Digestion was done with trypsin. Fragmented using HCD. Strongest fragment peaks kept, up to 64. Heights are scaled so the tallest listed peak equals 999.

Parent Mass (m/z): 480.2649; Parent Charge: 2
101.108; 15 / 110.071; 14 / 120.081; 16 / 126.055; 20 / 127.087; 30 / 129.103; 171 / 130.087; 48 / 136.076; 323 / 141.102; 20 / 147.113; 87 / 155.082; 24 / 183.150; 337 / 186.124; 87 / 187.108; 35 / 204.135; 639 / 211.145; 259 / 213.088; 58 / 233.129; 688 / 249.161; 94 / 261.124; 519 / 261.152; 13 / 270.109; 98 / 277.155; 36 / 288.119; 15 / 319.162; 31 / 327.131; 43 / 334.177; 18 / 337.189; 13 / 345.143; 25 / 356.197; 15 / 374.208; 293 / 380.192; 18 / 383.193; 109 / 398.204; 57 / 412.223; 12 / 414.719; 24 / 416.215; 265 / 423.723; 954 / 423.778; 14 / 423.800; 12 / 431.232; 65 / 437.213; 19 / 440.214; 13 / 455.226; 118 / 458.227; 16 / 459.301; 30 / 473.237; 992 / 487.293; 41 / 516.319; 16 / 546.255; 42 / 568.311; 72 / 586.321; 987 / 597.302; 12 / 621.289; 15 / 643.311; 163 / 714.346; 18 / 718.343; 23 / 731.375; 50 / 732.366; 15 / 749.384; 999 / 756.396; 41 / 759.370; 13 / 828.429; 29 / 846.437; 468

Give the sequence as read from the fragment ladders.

The precursor m/z of 480.2649 at charge 2+ translates to a neutral mass of 958.515 Da.

y series from the C-terminal end, starting value H2O + H+ (19.018):
y1 147.113: +128.095 = K
y2 204.135: +57.022 = G
y3 319.162: +115.027 = D
y4 416.215: +97.053 = P
y5 473.237: +57.022 = G
y6 586.321: +113.084 = L/I
y7 749.384: +163.063 = Y
y8 846.437: +97.053 = P
Subtract the last y ion from the whole peptide (MH+): 113.09 = L/I

Stepping through the b ions from the N-terminus, beginning from a proton (1.007):
b2 211.145: +210.138 = maybe L/I + P; order not shown
b3 374.208: +163.063 = Y
b4 487.293: +113.085 = L/I
b? 756.396: +269.103 = an unresolved gap
From: last b ion; to: whole peptide (MH+ - H2O); difference: 185.12 = maybe G + K; order not shown

The spectrum matches LPYLGPDGK, whose calculated mass is 958.512 Da. The steps do not tell L from I, so the letters chosen there are not shown by the ladders.

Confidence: 99%
Annotated peaks:
- 749.384: y7
- 473.237: y5
- 586.321: y6
- 423.723: y8^2
- 233.129: int. PY-28
- 204.135: y2
- 261.124: int. PY
- 846.437: y8
- 183.150: a2
- 136.076: Imm-Y
- 374.208: b3
- 416.215: y4
- 211.145: b2
- 129.103: y1-18
- 643.311: int. PYLGPD
- 455.226: y5-18
- 383.193: int. LGPD
- 270.109: int. GPD
- 249.161: int. YL-28
- 186.124: y2-18
- 147.113: y1
- 568.311: y6-18
- 431.232: int. PYLG
- 213.088: int. PD
- 398.204: y4-18
- 731.375: y7-18
- 130.087: y1-17
- 327.131: int. GPDG
- 756.396: b7
- 487.293: b4
- 277.155: int. YL
- 187.108: y2-17
- 319.162: y3
- 127.087: int. GP-28
- 459.301: a4
- 828.429: y8-18
- 155.082: int. GP
- 414.719: y8-18^2
- 334.177: int. YLG
- 101.108: Imm-K
- 356.197: b3-18